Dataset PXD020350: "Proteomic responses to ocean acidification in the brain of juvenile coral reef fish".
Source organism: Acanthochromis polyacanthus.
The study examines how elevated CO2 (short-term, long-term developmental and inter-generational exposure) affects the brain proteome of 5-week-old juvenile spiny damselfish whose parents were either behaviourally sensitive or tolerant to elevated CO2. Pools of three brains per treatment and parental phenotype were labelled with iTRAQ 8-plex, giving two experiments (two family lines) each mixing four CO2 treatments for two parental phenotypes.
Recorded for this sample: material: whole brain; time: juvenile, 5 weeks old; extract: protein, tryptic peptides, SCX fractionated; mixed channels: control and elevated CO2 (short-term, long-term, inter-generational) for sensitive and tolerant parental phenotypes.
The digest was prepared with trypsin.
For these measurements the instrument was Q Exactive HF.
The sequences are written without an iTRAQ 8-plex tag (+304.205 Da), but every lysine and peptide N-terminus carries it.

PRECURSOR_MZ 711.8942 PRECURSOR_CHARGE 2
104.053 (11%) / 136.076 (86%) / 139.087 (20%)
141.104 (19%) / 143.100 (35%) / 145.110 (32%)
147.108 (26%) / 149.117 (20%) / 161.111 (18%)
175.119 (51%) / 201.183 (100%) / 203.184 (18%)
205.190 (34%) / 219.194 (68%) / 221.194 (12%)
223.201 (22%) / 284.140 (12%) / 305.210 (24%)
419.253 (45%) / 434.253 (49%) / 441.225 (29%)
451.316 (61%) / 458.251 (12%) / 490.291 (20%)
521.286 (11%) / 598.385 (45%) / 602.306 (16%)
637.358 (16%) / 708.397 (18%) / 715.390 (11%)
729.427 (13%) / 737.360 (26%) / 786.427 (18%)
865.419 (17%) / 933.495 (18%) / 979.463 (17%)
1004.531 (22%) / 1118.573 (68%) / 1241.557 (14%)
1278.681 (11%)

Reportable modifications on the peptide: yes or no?
No, nothing to report.

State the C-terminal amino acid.
Arginine (R).

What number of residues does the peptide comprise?
Its length is 10 residues.

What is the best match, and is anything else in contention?
1) NAFALGSPWR (confidence 0.99)

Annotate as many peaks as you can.
- 175.119: y1
- 305.210: whole tag
- 419.253: b1
- 441.225: y3-NH3
- 458.251: y3
- 490.291: b2
- 602.306: y5
- 637.358: b3
- 708.397: b4
- 715.390: y6
- 786.427: y7
- 933.495: y8
- 1004.531: y9

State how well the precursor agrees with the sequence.
Calculated m/z: 711.8934; error: +1.1 ppm.